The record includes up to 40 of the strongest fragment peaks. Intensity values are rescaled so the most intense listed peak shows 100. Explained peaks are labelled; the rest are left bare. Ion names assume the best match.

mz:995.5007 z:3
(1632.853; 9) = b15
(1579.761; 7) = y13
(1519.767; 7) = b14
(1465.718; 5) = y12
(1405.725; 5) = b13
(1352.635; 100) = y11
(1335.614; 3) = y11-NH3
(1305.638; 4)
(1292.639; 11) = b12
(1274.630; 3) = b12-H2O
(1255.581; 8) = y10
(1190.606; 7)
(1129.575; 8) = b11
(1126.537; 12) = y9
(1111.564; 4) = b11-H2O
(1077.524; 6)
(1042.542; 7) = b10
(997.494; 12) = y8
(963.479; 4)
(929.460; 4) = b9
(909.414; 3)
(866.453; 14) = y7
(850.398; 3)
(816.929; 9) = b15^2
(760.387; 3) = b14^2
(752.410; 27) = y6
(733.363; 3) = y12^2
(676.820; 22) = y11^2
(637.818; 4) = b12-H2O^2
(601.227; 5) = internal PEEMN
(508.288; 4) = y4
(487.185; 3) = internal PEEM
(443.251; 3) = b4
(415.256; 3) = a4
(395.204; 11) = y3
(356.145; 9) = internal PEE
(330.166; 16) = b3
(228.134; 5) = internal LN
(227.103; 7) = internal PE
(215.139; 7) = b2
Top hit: TLDIGGDKELSYLNLPEEMNPFLGYR, probability 99%
Formula: C134H206N32O43S
Monoisotopic mass: 2983.4637 Da
Share of listed intensity explained: 93%
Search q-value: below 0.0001
Measured neutral mass: 2983.480 Da
Order not shown by the fragments: T1-L2, G5-E9, P21-F22, G24-R26

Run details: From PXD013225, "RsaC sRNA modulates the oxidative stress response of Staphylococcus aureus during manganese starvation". organism=Staphylococcus aureus. Sample details: material: cytoplasmic proteins; method: label-free nanoLC-MS/MS. Protein cleavage by trypsin.